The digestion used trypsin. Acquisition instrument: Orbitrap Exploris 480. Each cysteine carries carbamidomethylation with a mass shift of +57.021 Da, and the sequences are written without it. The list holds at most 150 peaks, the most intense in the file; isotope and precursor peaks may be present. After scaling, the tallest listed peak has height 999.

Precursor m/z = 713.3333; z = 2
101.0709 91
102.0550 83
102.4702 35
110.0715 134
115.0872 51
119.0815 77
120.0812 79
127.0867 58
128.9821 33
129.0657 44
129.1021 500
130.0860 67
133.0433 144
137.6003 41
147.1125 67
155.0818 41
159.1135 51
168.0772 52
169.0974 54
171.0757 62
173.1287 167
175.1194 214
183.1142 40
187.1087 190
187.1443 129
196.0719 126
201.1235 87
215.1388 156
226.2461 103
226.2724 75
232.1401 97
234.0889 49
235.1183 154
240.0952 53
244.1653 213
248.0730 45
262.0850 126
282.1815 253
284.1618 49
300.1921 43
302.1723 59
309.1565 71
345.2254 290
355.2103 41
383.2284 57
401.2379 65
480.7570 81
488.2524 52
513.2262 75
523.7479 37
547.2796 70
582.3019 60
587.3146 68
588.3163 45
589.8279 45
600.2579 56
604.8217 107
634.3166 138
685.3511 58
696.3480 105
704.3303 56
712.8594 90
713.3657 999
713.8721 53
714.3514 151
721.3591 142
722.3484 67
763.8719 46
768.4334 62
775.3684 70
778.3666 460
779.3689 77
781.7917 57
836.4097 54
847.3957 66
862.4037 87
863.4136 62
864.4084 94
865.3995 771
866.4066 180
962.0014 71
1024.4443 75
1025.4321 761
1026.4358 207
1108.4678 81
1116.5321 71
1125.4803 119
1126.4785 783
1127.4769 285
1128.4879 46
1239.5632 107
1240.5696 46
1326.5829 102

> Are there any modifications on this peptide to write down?
Yes, it carries deamidation on N11.

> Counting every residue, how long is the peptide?
Length: 14 residues.

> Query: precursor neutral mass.
A neutral mass of 1424.652 Da follows from (m/z − 1.00728) × 2.

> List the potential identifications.
VSITCSGSSSN[Deamidated]IGR, probability 0.98

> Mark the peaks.
133.04: immonium C(cam)
159.11: a2
169.10: b2-H2O
173.13: internal-SI-CO
175.12: y1
183.11: internal-SI-H2O
187.11: b2
187.14: internal-IT-CO
201.12: internal-SI
215.14: internal-IT
232.14: y2
234.09: internal-TC-CO
262.09: internal-TC
282.18: b3-H2O
284.16: internal-SIT-H2O
300.19: b3
302.17: internal-SIT
345.23: y3
383.23: b4-H2O
401.24: b4
513.23: y10^2
547.28: y5
634.32: y6
704.33: parent-H2O^2
721.36: y7
778.37: y8
779.37: y8 isotope
847.40: y9-H2O
865.40: y9
866.41: y9 isotope
1025.43: y10
1026.44: y10 isotope
1108.47: y11-H2O
1126.48: y11
1127.48: y11 isotope
1128.49: y11 2nd isotope
1239.56: y12
1240.57: y12 isotope
1326.58: y13

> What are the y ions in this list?
y1, y2, y3, y5, y6, y7, y8, y9, y10, y11, y12 and y13.

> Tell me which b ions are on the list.
b2, b3 and b4.